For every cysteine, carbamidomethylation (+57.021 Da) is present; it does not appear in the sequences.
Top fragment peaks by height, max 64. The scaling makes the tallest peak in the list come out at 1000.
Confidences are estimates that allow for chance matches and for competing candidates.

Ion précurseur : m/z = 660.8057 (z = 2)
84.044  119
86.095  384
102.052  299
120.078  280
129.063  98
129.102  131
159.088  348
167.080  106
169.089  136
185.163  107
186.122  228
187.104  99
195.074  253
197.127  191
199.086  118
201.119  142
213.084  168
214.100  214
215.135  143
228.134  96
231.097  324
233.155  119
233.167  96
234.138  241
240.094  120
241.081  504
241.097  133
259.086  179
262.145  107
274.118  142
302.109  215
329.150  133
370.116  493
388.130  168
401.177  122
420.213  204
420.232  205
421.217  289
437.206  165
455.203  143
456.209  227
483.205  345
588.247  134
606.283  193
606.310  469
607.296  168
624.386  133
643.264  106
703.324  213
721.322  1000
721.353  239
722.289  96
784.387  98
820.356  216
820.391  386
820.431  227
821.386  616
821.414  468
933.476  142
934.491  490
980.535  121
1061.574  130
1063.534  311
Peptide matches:
1. EEEIVDWWSK (prob. 99%)
Formula: C61H85N13O20 | Error: -4.9 ppm | Bonds covered: 7 of 9 | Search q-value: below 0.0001 | Protein's organism: Homo sapiens | Neutral mass: 1319.597 Da
Assignments:
721.32,y5
241.08,b2-H2O
370.12,b3-H2O
606.31,y4
820.39,y6
86.10,immonium L/I
159.09,immonium W
483.21,b4-H2O
231.10,a2
234.14,y2
703.32,y5-H2O
420.23,y3
259.09,b2
388.13,b3
933.48,y7
129.10,y1-H2O
401.18,int(VDW)
84.04,immonium E-H2O

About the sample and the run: The sample was sourced from Homo sapiens. Proteolysis was carried out with trypsin. Source instrument: TripleTOF 5600.